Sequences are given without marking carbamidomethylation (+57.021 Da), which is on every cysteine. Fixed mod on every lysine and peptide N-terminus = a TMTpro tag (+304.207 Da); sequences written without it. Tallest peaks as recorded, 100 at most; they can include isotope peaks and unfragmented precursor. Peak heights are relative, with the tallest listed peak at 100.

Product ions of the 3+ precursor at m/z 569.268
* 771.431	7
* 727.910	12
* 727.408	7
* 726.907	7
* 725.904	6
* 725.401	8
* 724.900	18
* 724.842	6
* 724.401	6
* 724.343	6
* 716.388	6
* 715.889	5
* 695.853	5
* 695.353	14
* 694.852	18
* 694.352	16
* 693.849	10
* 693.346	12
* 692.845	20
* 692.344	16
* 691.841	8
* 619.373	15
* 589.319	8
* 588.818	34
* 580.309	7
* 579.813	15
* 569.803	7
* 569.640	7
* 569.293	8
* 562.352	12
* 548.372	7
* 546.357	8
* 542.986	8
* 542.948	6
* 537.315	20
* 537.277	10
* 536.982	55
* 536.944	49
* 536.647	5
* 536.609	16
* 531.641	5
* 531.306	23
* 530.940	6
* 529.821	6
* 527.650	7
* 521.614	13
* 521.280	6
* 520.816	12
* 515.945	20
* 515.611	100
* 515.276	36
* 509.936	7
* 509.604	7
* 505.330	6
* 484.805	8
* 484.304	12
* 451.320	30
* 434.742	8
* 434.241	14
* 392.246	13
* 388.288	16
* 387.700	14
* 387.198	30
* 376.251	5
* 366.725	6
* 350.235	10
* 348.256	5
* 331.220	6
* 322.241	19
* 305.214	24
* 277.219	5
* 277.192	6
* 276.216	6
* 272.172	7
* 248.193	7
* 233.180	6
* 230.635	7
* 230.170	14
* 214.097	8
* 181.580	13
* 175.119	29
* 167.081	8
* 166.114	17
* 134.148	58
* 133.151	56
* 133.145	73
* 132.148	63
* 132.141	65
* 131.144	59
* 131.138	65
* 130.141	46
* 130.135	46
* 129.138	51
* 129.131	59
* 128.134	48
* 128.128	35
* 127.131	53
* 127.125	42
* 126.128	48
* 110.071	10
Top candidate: SLGGM(ox)S(ph)PSEERR - 99%
Chemical formula: C59[13C]7H114N19[15N]2O27PS
Share of listed intensity explained: 53%
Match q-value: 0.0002
Organism: Mus musculus
Measured neutral mass: 1704.782 Da
Stretches of unproven order: M5-S6, P7-E9
Annotated peaks: 175.119 y1+, 331.220 y2+, 166.114 y2++, 230.635 y3++, 387.198 y6++, 392.246 b1+, 505.330 b2+, 562.352 b3+, 619.373 b4+, 536.609 parent-H3PO4+++, 305.214 whole tag, 126.128 reporter ion, 127.125 reporter ion, 127.131 reporter ion, 128.128 reporter ion, 128.134 reporter ion, 129.131 reporter ion, 129.138 reporter ion, 130.135 reporter ion, 130.141 reporter ion, 131.138 reporter ion, 131.144 reporter ion, 132.141 reporter ion, 132.148 reporter ion, 133.145 reporter ion, 133.151 reporter ion, 134.148 reporter ion, 387.700 y6++ M+1

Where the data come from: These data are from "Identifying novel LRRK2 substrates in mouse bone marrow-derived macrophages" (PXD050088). In terms of species, the sample is from Mus musculus. Cells lysed in urea buffer, reduced, alkylated, digested with LysC and trypsin, TMTpro 16-plex labelled and pooled. Phosphopeptides enriched by sequential metal oxide affinity chromatography (SMOAC), basic reversed-phase fractionated, analysed on an Orbitrap Eclipse with HCD MS2 or SPS MS3. Sample details: material: bone marrow-derived macrophages. Proteins were digested with trypsin. Acquisition details: instrument Orbitrap Eclipse, fragmentation HCD.